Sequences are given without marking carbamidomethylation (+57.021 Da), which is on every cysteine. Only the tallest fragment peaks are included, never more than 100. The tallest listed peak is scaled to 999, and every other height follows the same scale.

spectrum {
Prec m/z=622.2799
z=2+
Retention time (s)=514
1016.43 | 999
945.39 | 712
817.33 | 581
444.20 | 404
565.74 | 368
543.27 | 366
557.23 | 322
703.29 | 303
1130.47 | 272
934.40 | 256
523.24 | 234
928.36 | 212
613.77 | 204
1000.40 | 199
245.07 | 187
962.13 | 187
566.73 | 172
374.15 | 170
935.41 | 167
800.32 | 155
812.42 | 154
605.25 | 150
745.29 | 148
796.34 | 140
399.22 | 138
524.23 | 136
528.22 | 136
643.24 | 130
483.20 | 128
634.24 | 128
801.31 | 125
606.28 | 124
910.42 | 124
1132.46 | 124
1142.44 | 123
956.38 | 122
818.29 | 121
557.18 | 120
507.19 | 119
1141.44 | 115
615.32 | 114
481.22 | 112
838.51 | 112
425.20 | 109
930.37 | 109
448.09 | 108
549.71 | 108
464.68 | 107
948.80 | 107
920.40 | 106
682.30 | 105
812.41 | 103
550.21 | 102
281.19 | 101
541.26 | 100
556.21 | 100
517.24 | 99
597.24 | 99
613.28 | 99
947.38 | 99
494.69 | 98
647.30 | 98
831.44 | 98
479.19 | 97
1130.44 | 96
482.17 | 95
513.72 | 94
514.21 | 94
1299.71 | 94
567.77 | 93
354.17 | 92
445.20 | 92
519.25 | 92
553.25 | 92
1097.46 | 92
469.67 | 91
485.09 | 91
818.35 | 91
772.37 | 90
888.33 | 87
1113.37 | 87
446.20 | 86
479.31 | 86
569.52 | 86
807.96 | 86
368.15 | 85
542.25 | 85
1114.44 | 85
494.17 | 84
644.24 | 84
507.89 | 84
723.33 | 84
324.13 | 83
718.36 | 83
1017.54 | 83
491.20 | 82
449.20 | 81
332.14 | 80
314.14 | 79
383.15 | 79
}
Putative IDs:
1. INAQNCVHCK (prob. 99%)
Mods: only the fixed ones
Precursor mass error: -11.7 ppm
Explained intensity: 32%
Bond coverage: 7 of 9
Order not fixed by the main ion series: H8-K10
Fragment assignments:
mz,ion
314.14,internal-NAQ
444.20,y_3+
541.26,b_5+
543.27,y_4+
565.74,y_9++
613.77,parent-NH3++
703.29,y_5+
817.33,y_6+
920.40,b_8-NH3+
928.36,y_7-NH3+
945.39,y_7+
1016.43,y_8+
1130.47,y_9+

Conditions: Conditions of this sample: organism: Macaca fascicularis; material: sperm. The protease here was trypsin. Data acquired on timsTOF Pro.